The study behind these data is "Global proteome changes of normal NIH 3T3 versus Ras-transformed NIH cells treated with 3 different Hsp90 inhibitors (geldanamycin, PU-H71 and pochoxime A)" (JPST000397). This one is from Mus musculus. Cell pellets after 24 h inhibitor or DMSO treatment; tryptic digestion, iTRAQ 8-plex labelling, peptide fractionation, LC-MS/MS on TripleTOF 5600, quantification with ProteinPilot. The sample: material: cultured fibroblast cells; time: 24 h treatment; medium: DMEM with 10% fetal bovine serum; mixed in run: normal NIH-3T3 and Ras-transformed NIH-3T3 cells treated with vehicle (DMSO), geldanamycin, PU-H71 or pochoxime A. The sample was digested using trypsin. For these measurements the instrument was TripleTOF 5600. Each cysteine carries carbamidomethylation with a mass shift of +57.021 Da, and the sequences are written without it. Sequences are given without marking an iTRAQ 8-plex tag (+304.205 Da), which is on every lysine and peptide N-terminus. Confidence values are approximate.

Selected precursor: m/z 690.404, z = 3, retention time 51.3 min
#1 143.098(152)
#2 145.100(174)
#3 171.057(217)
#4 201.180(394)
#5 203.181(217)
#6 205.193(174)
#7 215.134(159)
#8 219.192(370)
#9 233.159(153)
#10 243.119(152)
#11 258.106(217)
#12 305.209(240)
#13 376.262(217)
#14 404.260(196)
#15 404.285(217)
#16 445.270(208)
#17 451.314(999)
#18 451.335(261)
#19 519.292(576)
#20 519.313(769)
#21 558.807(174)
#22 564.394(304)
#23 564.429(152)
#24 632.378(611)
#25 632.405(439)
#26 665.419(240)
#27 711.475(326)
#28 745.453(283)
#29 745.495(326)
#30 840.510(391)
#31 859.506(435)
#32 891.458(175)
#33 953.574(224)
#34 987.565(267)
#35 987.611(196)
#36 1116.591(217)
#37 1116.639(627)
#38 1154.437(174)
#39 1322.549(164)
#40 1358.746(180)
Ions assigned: y1 (451.314), b2 (519.313), b7 (1116.639), b5 (859.506), y4 (840.510), y3 (711.475), y2 (564.394), b6 (987.565), b1 (404.285), b9 (1358.746)
Plausible peptides:
1. VDLLNQEIEFLK: confident, 99%
PTMs: only the fixed ones | Bond coverage: 9 of 11 | Observed mass: 2068.190 Da | Residues the ladder does not order: L3-N5